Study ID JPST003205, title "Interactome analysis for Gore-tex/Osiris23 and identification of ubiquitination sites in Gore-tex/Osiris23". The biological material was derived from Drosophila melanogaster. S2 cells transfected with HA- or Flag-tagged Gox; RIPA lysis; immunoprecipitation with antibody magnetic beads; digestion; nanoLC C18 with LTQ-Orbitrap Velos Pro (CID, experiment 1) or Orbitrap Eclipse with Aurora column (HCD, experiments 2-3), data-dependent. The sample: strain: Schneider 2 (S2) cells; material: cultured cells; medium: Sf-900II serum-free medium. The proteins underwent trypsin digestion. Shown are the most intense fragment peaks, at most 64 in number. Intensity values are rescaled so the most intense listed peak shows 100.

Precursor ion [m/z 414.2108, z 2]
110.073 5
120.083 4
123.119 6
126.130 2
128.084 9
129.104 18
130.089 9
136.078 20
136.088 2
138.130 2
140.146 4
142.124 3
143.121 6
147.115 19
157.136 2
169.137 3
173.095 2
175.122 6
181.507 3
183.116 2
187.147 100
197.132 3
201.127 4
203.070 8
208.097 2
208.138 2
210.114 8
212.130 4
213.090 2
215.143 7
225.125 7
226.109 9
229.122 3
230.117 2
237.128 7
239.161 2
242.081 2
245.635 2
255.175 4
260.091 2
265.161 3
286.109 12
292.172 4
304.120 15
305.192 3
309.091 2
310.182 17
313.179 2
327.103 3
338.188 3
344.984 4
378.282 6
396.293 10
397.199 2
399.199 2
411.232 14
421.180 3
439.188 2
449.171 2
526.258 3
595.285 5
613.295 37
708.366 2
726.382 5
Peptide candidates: {"TLSDTYK": "98%"}
Theoretical neutral mass: 826.4072 Da; Explained intensity: 66%; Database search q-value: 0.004; Protein's organism: Drosophila melanogaster; Observed mass: 826.407 Da; Order not fixed by the main ion series: none
Interpreted peaks:
y1-H2O	129.10
y1-NH3	130.09
Imm-Y	136.08
y1	147.12
internal-LS-H2O	183.12
a2	187.15
b2-H2O	197.13
internal-LS	201.13
internal-SD	203.07
b2	215.14
internal-SDT-H2O	286.11
y2-H2O	292.17
internal-SDT	304.12
y2	310.18
b4-H2O	399.20
y3	411.23
y4	526.26
y5-H2O	595.29
y5	613.30
y6-H2O	708.37
y6	726.38